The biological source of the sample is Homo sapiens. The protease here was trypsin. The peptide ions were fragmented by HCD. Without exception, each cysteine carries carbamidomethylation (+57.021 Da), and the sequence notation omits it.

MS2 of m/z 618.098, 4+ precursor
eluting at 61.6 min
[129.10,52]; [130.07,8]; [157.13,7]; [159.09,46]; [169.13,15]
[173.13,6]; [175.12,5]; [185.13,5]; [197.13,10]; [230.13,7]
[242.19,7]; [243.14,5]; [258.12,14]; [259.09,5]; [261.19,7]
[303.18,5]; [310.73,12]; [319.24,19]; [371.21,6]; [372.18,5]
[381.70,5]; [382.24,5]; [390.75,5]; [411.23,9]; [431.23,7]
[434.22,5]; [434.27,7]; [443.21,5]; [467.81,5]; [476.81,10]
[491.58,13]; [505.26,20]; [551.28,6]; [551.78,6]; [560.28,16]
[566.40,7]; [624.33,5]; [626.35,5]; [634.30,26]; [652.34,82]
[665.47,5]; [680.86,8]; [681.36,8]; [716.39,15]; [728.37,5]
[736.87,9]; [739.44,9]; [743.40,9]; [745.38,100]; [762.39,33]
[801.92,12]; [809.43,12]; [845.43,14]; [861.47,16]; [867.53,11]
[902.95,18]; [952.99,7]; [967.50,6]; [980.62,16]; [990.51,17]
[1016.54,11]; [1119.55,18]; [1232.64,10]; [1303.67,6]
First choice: KIKPVVDSLWALEEVKEAMQR (very high)
Modified residues: none
Calculated monoisotopic mass: 2468.3461 Da
Backbone bonds with an ion: 17 of 20
Protein match: Synaptic vesicle membrane protein VAT-1 homolog-like (VAT1L, Q9HCJ6)
Protein's organism: Homo sapiens
Fragment ions:
y12 2+ 745.38
y11 2+ 652.34
imm. W 159.09
y6 762.39
y5 634.30
y4 505.26
y15 2+ 902.95
y9 1119.55
y8 990.51
b9 980.62
y9 2+ 560.28
y7 861.47
PV-CO internal 169.13
y14 2+ 845.43
WA internal 258.12
y13 2+ 801.92
b8 867.53
y10 1232.64
PV internal 197.13
y19 3+ 743.40
PVVD internal 411.23
y12-NH3 2+ 736.87
y7 2+ 431.23
b5 566.40
b2 242.19
WA-CO internal 230.13
AL-CO internal 157.13
b8 2+ 434.27
y11 1303.67
y9-H2O 2+ M+1 551.78
y9-H2O 2+ 551.28
LWA internal 371.21
ALEE internal 443.21
AL internal 185.13
y1 175.12
b7 2+ 390.75
y3 434.22
b7-NH3 2+ 382.24
LEE internal 372.18
EE internal 259.09
LE internal 243.14
y6 2+ 381.70
y2 303.18
b6 665.47